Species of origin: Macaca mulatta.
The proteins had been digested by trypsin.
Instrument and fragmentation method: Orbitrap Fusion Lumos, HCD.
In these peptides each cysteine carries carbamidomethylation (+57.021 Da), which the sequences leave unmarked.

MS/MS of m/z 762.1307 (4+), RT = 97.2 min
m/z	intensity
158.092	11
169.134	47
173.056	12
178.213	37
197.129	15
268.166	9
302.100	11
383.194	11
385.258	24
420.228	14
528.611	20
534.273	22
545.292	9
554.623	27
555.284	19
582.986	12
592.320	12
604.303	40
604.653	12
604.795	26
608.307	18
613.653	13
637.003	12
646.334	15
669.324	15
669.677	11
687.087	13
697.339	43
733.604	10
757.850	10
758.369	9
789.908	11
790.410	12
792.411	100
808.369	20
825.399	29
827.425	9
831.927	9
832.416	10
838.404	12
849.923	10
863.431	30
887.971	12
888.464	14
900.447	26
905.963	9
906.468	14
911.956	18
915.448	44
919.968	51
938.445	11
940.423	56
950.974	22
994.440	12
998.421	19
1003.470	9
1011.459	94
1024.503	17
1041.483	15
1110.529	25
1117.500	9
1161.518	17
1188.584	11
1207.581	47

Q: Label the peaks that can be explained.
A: 420.228 y3+ +CIK, 534.273 y4+ +N, 697.339 y5+ +Y, 825.399 y6+ +Q, 940.423 y7+ +D, 1011.459 y8+ +A, 1110.529 y9+ +V, 1207.581 y10+ +P, 604.303 y10++, 938.445 b8+, 1188.584 b10+ +HL, 789.908 b13++ +KYV, 863.431 b14++ +M(ox), 919.968 b15++ +L, 613.653 b15+++, 808.369 y6-NH3+, 994.440 y8-NH3+, 158.092 a2+, 268.166 internal-PVA, 383.194 internal-PVAD, 790.410 b13++ isotope

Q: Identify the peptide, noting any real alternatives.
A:
  NANFKFTDHLKYVM(ox)LPVADQYNCIK, probability 0.99

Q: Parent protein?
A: Peptidase S1 domain-containing protein (EGK_12957, G7NQN4), residues 268 to 292 (shared; other genes: 4).

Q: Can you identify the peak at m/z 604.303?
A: It is y10++ at m/z 604.303: the last 10 residues (PVADQYNCIK), charge 2+.

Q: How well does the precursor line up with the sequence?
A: The deviation from the calculated m/z of 762.1295 is +1.6 ppm.

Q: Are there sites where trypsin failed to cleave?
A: Yes, 2; the enzyme did not cut after K5 and K11.